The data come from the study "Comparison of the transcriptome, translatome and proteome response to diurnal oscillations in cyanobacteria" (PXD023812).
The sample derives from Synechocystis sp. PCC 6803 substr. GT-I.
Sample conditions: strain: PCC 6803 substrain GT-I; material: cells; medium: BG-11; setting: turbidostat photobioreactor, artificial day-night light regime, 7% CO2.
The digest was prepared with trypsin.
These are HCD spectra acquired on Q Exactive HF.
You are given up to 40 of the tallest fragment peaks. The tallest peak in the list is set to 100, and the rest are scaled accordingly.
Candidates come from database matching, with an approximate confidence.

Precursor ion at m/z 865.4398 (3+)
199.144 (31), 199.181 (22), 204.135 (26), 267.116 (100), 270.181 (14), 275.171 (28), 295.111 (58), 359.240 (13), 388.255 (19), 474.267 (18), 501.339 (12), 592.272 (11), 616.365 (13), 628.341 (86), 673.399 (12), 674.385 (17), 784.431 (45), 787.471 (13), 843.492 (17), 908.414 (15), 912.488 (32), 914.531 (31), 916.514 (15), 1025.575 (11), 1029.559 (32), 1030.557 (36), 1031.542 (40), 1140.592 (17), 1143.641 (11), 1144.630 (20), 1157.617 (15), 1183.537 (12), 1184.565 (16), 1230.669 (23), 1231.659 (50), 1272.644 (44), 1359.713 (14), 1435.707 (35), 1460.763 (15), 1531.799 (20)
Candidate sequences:
- LLPADSEHSAIFQC[Carbamidomethyl]LQGVPEGGLR, probability 60%
Fragment matches:
ion	m/z
a2	199.181
y6	628.341
y8	784.431
y9	912.488
y10	1025.575
y22^2	1184.565
Probable co-eluting peptide: MYYDQDANLDLLAGK/2 at m/z 865.41, with y2 204.135, y3 275.171, b2 295.111, y4 388.255, y5 501.339, y6 616.365, y8 843.492, y9 914.531, y10 1029.559, y11 1157.617, y12 1272.644, y13 1435.707